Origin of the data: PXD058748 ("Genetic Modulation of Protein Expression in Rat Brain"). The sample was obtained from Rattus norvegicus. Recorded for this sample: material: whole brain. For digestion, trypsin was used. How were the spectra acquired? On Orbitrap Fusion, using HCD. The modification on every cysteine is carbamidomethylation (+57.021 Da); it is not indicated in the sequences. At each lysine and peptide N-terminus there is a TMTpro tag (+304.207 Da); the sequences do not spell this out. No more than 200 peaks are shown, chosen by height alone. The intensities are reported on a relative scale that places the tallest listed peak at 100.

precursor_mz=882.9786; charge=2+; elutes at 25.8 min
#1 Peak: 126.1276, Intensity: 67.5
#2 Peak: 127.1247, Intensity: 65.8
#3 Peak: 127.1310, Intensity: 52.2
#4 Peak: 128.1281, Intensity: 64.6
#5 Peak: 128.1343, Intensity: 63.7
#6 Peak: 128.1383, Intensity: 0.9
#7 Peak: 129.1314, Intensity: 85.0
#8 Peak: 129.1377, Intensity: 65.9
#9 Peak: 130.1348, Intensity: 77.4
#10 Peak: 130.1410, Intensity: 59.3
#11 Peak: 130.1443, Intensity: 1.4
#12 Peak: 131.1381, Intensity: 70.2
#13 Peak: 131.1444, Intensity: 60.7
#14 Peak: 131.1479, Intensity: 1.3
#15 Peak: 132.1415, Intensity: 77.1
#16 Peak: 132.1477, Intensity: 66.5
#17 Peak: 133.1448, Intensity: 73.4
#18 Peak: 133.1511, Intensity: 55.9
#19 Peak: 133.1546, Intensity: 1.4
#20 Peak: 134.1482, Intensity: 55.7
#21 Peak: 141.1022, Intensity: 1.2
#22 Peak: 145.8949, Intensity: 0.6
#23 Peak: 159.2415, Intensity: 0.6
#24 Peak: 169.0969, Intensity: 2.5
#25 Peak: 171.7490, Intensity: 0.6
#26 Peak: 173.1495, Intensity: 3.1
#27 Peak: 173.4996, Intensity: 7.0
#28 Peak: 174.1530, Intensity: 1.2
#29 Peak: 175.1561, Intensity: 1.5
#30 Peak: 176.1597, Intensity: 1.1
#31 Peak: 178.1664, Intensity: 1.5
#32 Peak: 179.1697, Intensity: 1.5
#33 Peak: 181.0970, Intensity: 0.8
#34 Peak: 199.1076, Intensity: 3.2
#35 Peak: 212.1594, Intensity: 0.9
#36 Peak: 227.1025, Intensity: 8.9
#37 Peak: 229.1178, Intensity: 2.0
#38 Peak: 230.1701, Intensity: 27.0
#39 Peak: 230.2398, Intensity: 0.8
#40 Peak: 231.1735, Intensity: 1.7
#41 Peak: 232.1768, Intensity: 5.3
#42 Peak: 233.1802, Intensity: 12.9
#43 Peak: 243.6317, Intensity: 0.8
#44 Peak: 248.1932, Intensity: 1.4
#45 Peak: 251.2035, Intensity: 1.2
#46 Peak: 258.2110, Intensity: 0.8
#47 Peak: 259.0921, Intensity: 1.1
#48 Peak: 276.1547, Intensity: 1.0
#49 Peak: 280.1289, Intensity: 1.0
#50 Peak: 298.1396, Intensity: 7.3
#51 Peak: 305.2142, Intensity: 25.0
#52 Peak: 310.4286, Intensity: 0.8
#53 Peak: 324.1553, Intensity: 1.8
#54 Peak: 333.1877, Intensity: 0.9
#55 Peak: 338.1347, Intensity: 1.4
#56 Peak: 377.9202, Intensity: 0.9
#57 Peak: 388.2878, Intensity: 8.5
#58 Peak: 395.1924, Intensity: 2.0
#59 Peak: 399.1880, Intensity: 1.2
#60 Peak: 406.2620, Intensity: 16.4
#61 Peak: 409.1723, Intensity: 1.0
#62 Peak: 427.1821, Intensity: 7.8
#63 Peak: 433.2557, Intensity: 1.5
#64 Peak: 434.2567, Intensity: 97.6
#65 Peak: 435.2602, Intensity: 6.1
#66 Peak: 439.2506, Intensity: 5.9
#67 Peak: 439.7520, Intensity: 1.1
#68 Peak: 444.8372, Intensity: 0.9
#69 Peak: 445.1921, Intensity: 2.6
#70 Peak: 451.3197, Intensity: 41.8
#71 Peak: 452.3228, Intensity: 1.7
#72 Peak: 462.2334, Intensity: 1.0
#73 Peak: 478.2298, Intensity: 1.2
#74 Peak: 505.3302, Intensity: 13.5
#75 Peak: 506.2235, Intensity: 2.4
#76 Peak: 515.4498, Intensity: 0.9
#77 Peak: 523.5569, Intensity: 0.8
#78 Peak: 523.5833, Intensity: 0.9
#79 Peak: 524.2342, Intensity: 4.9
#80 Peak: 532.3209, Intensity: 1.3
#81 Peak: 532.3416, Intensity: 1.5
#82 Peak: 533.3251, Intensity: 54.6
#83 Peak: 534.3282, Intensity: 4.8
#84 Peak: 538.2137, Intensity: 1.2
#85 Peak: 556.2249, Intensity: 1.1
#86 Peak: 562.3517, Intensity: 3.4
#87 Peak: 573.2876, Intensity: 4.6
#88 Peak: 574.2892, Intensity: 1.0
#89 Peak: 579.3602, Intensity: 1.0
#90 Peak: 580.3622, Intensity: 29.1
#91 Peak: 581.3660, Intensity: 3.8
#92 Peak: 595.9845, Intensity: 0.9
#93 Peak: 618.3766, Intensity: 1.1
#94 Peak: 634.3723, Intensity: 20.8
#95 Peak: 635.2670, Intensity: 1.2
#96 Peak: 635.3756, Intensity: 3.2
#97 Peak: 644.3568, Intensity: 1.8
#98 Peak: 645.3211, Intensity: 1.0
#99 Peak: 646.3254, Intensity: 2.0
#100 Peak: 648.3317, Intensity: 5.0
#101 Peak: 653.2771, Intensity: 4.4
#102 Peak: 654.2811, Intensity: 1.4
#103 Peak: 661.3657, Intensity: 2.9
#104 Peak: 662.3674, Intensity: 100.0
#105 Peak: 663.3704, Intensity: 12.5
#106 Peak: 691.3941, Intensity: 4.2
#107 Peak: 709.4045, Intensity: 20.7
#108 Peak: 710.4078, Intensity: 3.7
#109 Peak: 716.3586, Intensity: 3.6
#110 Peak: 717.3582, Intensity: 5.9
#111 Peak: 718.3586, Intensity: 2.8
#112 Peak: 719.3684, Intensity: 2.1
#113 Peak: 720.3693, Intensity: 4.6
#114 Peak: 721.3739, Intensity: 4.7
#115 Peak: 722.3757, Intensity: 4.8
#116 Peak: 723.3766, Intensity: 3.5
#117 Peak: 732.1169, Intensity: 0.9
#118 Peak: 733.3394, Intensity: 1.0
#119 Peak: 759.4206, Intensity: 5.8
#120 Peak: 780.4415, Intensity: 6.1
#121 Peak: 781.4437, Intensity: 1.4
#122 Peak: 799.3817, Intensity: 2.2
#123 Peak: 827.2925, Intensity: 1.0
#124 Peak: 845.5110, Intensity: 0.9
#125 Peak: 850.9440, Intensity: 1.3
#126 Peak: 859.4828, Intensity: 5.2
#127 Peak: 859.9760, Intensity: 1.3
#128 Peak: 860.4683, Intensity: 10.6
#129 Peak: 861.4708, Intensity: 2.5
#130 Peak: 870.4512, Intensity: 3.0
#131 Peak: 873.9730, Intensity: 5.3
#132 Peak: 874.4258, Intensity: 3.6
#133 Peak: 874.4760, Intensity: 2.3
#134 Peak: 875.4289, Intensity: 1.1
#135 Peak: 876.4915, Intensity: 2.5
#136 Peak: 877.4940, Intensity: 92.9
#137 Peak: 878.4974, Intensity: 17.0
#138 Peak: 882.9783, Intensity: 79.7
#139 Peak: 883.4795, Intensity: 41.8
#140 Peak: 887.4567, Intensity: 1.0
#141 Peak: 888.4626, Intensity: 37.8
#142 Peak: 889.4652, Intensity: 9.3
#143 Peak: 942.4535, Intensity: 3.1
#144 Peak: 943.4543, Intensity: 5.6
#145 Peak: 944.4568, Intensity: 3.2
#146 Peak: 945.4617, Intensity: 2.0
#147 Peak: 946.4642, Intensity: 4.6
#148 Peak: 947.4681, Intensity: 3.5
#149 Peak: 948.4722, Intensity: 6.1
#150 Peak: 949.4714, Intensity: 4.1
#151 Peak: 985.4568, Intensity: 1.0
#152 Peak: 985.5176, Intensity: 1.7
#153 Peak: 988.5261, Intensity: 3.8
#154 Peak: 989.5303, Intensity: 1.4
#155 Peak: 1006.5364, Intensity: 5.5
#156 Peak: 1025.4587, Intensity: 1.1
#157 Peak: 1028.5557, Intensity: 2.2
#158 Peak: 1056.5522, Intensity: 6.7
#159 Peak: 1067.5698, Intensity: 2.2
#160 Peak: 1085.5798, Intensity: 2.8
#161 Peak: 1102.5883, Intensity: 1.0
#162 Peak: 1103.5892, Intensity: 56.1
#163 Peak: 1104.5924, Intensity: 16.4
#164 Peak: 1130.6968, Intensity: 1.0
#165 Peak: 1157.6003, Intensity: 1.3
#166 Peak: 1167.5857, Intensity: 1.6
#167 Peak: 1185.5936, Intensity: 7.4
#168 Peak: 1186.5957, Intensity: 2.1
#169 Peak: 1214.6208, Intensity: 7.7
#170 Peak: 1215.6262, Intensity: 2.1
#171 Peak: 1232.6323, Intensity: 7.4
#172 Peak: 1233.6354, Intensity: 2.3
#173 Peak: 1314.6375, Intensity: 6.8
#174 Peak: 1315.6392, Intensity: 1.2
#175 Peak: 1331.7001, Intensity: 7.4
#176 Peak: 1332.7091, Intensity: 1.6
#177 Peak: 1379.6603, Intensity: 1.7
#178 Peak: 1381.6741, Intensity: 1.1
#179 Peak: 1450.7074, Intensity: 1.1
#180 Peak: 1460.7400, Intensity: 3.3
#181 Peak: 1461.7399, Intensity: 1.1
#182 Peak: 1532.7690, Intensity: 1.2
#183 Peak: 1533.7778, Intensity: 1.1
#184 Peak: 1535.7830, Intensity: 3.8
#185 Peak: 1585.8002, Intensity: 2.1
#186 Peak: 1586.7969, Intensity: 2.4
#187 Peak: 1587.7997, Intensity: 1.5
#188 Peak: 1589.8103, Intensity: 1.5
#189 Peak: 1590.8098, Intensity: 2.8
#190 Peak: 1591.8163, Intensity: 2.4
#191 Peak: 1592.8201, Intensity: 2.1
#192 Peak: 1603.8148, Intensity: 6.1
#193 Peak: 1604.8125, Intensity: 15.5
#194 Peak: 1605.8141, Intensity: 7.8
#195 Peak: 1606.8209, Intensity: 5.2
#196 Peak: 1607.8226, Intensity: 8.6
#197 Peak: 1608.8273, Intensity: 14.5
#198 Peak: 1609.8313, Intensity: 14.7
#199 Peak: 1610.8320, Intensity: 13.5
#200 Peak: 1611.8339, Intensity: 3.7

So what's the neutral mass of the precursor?
1763.943 Da, i.e. (m/z − 1.00728) × 2.

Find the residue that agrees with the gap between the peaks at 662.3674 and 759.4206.
Difference 97.0532, in line with proline (P) (residue mass 97.0528).

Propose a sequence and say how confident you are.
EVEPEPAEEK
Confidence: 99%

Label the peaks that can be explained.
126.1276 [tag reporter] | 127.1247 [tag reporter] | 127.1310 [tag reporter] | 128.1281 [tag reporter] | 128.1343 [tag reporter] | 128.1383 [tag reporter] | 129.1314 [tag reporter] | 129.1377 [tag reporter] | 130.1348 [tag reporter] | 130.1410 [tag reporter] | 130.1443 [tag reporter] | 131.1381 [tag reporter] | 131.1444 [tag reporter] | 131.1479 [tag reporter] | 132.1415 [tag reporter] | 132.1477 [tag reporter] | 133.1448 [tag reporter] | 133.1511 [tag reporter] | 133.1546 [tag reporter] | 134.1482 [tag reporter] | 141.1022 [PA-28 internal] | 169.0969 [PA internal] | 199.1076 [EP-28 internal] | 227.1025 [EP internal] | 229.1178 [VE internal] | 259.0921 [EE internal] | 280.1289 [EPA-18 internal] | 298.1396 [EPA internal] | 305.2142 [whole tag] | 324.1553 [PEP internal] | 395.1924 [PEPA internal] | 406.2620 [a1] | 427.1821 [EPAE internal] | 434.2567 [b1] | 435.2602 [b1 M+1] | 439.2506 [y5^2+] | 439.7520 [y5^2+ M+1] | 451.3197 [y1] | 452.3228 [y1 M+1] | 505.3302 [a2] | 524.2342 [PEPAE internal] | 533.3251 [b2] | 534.3282 [b2 M+1] | 562.3517 [y2-18] | 580.3622 [y2] | 581.3660 [y2 M+1] | 634.3723 [a3] | 635.3756 [a3 M+1] | 644.3568 [b3-18] | 653.2771 [PEPAEE internal] | 654.2811 [PEPAEE internal M+1] | 662.3674 [b3] | 663.3704 [b3 M+1] | 691.3941 [y3-18] | 709.4045 [y3] | 710.4078 [y3 M+1] | 759.4206 [b4] | 780.4415 [y4] | 781.4437 [y4 M+1] | 859.4828 [y5-18] | 860.4683 [y5-17] | 861.4708 [y5-17 M+1] | 870.4512 [b5-18] | 873.9730 [parent-18^2+] | 874.4760 [parent-18^2+ M+1] | 877.4940 [y5] | 878.4974 [y5 M+1] | 882.9783 [parent^2+] | 883.4795 [parent^2+ M+1] | 888.4626 [b5] | 889.4652 [b5 M+1] | 985.5176 [b6] | 988.5261 [y6-18] | 989.5303 [y6-18 M+1] | 1006.5364 [y6] | 1028.5557 [a7] | 1056.5522 [b7] | 1085.5798 [y7-18] | 1103.5892 [y7] | 1104.5924 [y7 M+1] | 1157.6003 [a8] | 1167.5857 [b8-18] | 1185.5936 [b8] | 1186.5957 [b8 M+1] | 1214.6208 [y8-18] | 1215.6262 [y8-18 M+1] | 1232.6323 [y8] | 1233.6354 [y8 M+1] | 1314.6375 [b9] | 1315.6392 [b9 M+1] | 1331.7001 [y9] | 1332.7091 [y9 M+1]

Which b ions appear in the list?
b1, b2, b3, b4, b5, b6, b7, b8 and b9.

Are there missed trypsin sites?
Zero missed sites.

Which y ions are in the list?
y1, y2, y3, y4, y5, y6, y7, y8 and y9.